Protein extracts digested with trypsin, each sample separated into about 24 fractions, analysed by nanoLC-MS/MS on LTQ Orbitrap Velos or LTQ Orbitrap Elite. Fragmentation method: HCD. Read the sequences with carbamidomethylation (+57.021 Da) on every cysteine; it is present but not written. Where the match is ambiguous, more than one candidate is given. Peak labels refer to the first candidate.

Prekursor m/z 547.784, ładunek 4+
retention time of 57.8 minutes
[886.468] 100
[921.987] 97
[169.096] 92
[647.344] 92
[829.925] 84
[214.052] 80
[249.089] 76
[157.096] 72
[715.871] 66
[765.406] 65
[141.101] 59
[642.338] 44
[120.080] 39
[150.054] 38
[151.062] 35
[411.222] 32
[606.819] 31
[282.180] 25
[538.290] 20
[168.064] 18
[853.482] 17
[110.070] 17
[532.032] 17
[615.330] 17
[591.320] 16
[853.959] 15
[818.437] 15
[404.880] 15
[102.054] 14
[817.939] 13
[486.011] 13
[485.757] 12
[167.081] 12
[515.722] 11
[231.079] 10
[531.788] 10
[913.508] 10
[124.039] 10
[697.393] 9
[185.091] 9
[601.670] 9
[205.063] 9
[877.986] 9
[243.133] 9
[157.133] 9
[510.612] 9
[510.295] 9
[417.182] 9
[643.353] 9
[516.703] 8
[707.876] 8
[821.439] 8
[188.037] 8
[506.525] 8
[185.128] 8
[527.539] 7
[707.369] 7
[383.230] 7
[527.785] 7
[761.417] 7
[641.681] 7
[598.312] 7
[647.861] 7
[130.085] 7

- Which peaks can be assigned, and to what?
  {"538.290": "y8^2", "606.819": "y9^2", "404.880": "y9^3", "642.338": "y10^2", "715.871": "y11^2", "765.406": "y12^2", "829.925": "y13^2", "886.468": "y14^2", "591.320": "y14^3", "921.987": "y15^2", "647.344": "y16^3", "485.757": "y16^4", "249.089": "b2", "417.182": "b4", "598.312": "y9-NH3^2", "185.091": "b2-CH4SO", "231.079": "b2-H2O", "141.101": "int PA-CO", "157.133": "int AL-CO", "169.096": "int PA", "185.128": "int AL", "243.133": "int LE", "282.180": "int PAL", "411.222": "int PALE", "102.054": "imm. E", "110.070": "imm. H", "120.080": "imm. F", "486.011": "y16^4 iso1"}

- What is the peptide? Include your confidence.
  TM[Oxidation]PALEVFAHALRFFREH, probability 0.99